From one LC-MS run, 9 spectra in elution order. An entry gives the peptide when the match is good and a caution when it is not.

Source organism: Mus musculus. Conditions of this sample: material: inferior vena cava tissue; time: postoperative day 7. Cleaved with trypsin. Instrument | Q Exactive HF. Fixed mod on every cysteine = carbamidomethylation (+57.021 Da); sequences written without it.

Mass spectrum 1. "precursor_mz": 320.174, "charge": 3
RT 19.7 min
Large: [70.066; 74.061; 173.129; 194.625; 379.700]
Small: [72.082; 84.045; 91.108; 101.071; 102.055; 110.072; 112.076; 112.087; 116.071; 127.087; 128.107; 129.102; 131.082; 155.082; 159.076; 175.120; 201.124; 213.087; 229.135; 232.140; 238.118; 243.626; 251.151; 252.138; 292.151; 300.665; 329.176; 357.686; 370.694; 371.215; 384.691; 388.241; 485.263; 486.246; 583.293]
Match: TVTGPDGRR (0.99)
Ion assignments: 70.07: immonium P; 72.08: immonium V; 74.06: a1; 112.09: immonium R-NH3; 127.09: int(GP-CO); 131.08: int(TG-CO); 155.08: int(GP); 159.08: int(TG); 173.13: a2; 175.12: y1; 194.63: y3 2+; 201.12: b2; 213.09: int(PD); 243.63: y4-NH3 2+; 252.14: y4 2+; 292.15: y5-NH3 2+; 300.67: y5 2+; 329.18: y6 2+; 370.69: y7-H2O 2+; 371.22: y3-NH3; 379.70: y7 2+; 388.24: y3; 485.26: y4-H2O; 486.25: y4-NH3; 583.29: y5-NH3

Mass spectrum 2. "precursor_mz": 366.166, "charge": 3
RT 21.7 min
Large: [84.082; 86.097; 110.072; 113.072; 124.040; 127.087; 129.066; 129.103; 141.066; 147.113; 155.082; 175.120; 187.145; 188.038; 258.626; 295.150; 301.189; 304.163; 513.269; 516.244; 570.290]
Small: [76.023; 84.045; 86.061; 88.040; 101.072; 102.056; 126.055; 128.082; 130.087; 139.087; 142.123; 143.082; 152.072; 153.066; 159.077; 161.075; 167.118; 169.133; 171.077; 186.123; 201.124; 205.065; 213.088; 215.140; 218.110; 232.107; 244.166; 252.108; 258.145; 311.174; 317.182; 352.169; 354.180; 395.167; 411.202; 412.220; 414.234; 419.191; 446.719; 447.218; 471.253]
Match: GM(+15.99)AGGHGPDGPK (0.99)
Ion assignments: 84.08: immonium K-NH3; 88.04: immonium D; 110.07: immonium H; 129.10: y1-H2O; 130.09: y1-NH3; 141.07: b2-CH4SO; 147.11: y1; 205.07: b2; 244.17: y2; 301.19: y3; 354.18: y7 2+; 411.20: y9 2+; 446.72: y10 2+; 513.27: y5; 570.29: y6

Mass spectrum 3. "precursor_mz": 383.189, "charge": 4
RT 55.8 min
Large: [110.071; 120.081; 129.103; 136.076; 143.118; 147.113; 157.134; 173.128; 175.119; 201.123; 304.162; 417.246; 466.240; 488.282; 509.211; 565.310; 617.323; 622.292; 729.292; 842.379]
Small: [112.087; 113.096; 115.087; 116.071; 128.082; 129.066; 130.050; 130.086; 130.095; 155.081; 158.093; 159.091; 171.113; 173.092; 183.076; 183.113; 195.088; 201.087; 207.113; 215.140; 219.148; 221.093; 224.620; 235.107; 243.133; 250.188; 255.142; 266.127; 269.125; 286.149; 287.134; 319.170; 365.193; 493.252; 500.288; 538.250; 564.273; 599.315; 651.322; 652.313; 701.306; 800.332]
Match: IGGHGAEYGAEALER (0.95)
Ion assignments: 110.07: immonium H; 112.09: immonium R-NH3; 129.07: int(GA); 136.08: immonium Y; 143.12: a2; 158.09: y1-NH3; 171.11: b2; 173.09: int(AE-CO); 175.12: y1; 183.08: int(AE-H2O); 195.09: int(GH); 201.09: int(AE); 215.14: int(LE-CO); 221.09: int(YG); 243.13: int(LE); 266.13: int(HGA); 286.15: y2-H2O; 287.13: y2-NH3; 304.16: y2; 365.19: b4; 417.25: y3; 488.28: y4; 493.25: b6; 599.32: y5-H2O; 617.32: y5; 622.29: b7; 842.38: b9

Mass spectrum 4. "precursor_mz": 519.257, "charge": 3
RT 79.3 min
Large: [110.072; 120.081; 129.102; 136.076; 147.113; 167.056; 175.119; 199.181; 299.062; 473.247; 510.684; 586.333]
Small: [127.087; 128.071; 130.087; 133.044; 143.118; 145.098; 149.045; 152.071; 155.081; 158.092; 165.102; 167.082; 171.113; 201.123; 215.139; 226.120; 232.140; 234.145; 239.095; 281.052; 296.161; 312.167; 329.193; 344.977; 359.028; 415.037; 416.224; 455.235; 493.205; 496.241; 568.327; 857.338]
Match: NSCPPTAELLGSPGR (0.99)
Ion assignments: 133.04: immonium C(cam); 158.09: y1-NH3; 165.10: y3 2+; 175.12: y1; 232.14: y2; 296.16: int(PPT); 312.17: y3-NH3; 329.19: y3; 416.22: y4; 455.24: y5-H2O; 473.25: y5; 496.24: int(PPTAE); 568.33: y6-H2O; 586.33: y6; 857.34: b8

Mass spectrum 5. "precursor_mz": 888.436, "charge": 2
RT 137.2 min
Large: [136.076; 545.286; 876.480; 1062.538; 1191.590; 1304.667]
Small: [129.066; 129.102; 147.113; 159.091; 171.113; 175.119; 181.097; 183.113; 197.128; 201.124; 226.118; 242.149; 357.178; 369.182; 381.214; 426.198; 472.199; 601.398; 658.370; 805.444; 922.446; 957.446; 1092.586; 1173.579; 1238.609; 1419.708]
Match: LGADDLEGEAFLPLCR (0.99)
Ion assignments: 129.07: int(GA); 171.11: b2; 175.12: y1; 242.15: b3; 357.18: b4; 472.20: b5; 545.29: y4; 658.37: y5; 805.44: y6; 876.48: y7; 1062.54: y9; 1173.58: y10-H2O; 1191.59: y10; 1304.67: y11; 1419.71: y12

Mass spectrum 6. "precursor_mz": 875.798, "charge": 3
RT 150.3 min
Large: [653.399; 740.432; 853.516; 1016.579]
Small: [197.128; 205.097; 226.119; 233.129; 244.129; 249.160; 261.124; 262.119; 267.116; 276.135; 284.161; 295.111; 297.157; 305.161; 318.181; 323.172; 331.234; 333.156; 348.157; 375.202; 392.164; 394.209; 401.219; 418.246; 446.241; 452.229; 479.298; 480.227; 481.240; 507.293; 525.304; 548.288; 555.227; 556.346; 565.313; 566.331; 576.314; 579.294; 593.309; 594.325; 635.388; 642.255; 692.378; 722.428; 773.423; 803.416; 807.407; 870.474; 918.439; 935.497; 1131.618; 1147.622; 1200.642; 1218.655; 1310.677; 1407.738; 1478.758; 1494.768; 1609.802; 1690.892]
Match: IGFGAFVDKPVSPYMYISPPQAIK (0.99)
Ion assignments: 197.13: int(PV); 205.10: int(GF); 226.12: int(PQ); 233.13: int(PY-CO); 244.13: int(DK); 261.12: int(PY); 262.12: int(GFG); 267.12: int(YM-CO); 276.14: int(FGA); 284.16: int(PVS); 295.11: int(YM); 297.16: int(PQA); 318.18: b3; 323.17: int(PPQ); 331.23: y3; 333.16: int(GFGA); 348.16: int(SPY); 375.20: b4; 392.16: int(PYM); 394.21: int(PPQA); 418.25: a5; 446.24: b5; 507.29: int(PPQAI); 555.23: int(PYMY); 556.35: y5; 565.31: y10-H2O 2+; 593.31: b6; 653.40: y6; 692.38: b7; 740.43: y7; 807.41: b8; 853.52: y8; 935.50: b9; 1016.58: y9; 1131.62: b11; 1147.62: y10; 1200.64: b12-H2O; 1218.66: b12; 1310.68: y11; 1407.74: y12; 1478.76: b14; 1494.77: y13; 1609.80: b15; 1690.89: y15

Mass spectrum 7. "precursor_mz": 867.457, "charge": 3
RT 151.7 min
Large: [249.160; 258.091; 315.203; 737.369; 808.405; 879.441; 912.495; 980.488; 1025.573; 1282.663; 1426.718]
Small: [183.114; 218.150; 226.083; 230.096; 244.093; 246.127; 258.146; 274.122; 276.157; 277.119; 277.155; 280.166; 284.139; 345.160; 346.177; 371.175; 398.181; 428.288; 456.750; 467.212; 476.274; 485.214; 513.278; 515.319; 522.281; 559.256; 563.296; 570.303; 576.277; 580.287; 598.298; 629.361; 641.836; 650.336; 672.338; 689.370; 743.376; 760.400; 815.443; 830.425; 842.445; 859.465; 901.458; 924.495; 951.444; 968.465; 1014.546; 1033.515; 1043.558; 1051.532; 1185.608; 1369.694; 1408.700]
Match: LYQGNLAVTTLGSPCLPWNSLPAK (0.99)
Ion assignments: 218.15: y2; 230.10: int(PC-CO); 246.13: int(CL-CO); 249.16: a2; 258.09: int(PC); 258.15: int(LGS); 274.12: int(CL); 277.16: b2; 284.14: int(PW); 315.20: y3; 371.18: int(PCL); 398.18: int(PWN); 428.29: y4; 456.75: y8 2+; 485.21: int(PWNS); 515.32: y5; 559.26: b5-NH3; 576.28: b5; 598.30: int(PWNSL); 629.36: y6; 641.84: y11 2+; 672.34: b6-NH3; 743.38: b7-NH3; 760.40: b7; 815.44: y7; 842.45: b8-NH3; 859.47: b8; 912.50: y8; 1025.57: y9; 1043.56: b10-H2O; 1185.61: y10; 1282.66: y11; 1369.69: y12; 1408.70: y13-H2O; 1426.72: y13

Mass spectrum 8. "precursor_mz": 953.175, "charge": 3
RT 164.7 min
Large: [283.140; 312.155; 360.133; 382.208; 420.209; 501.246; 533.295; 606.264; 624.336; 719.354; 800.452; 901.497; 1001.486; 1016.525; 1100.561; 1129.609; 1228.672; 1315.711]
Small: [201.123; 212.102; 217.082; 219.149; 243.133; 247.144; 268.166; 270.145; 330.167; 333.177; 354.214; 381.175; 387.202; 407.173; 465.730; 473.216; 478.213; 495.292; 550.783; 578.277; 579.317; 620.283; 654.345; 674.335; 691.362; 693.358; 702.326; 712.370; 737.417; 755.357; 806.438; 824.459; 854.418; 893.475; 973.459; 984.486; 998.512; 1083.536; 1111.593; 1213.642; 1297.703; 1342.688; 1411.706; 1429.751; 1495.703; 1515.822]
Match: FVCAQLPNAVLESISVIDTPGILSGEK (0.99)
Ion assignments: 201.12: int(SI); 212.10: int(PN); 217.08: int(ES); 219.15: a2; 243.13: int(LE); 247.14: b2; 268.17: int(PGI); 283.14: int(PNA); 312.16: int(LES-H2O); 330.17: int(LES); 333.18: y3; 360.13: int(CAQ); 382.21: int(PNAV); 407.17: b3; 420.21: y4; 473.22: int(CAQL); 478.21: b4; 495.29: int(PNAVL); 533.30: y5; 578.28: a5; 606.26: b5; 624.34: int(PNAVLE); 691.36: a6; 702.33: b6-NH3; 719.35: b6; 800.45: y8; 901.50: y9; 998.51: y10-H2O; 1001.49: b9; 1016.53: y10; 1083.54: b10-NH3; 1100.56: b10; 1111.59: y11-H2O; 1129.61: y11; 1213.64: b11; 1228.67: y12; 1297.70: y13-H2O; 1315.71: y13; 1342.69: b12; 1411.71: b13-H2O; 1515.82: y15

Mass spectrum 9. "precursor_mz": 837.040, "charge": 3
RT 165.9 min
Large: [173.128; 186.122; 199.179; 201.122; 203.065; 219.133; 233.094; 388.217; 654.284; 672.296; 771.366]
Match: DSGQQGVVNFSYDDFIQCVMTV (0.60)
Ion assignments: 201.12: y2-H2O; 203.07: b2; 219.13: y2; 233.09: int(MT); 654.28: b7-H2O; 672.30: b7; 771.37: b8